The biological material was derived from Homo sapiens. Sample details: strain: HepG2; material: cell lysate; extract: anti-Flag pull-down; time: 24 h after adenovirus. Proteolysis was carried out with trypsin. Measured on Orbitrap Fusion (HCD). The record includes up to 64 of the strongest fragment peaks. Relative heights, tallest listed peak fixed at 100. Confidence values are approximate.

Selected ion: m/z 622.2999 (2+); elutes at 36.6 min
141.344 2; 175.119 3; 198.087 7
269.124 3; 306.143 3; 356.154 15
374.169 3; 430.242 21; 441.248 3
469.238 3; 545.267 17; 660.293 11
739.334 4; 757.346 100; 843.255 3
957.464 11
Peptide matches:
1. GTQSIPN[Deamidated]DSPAR (0.99)
Mods: deamidation on N7
Intensity explained: 91%
Backbone bonds with an ion: 7 of 11
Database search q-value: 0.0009
Protein: Coordinator of PRMT5 and differentiation stimulator (COPRS, Q9NQ92)
Position in protein: 58-69
Species: Homo sapiens
Precursor neutral mass: 1242.585 Da
Fragment matches:
141.344 2 = ?; 175.119 3 = y1; 198.087 7 = ?
269.124 3 = b3-18; 306.143 3 = ?; 356.154 15 = b4-18
374.169 3 = b4; 430.242 21 = y4; 441.248 3 = ?
469.238 3 = b5-18; 545.267 17 = y5; 660.293 11 = y6
739.334 4 = y7-18; 757.346 100 = y7; 843.255 3 = ?
957.464 11 = y9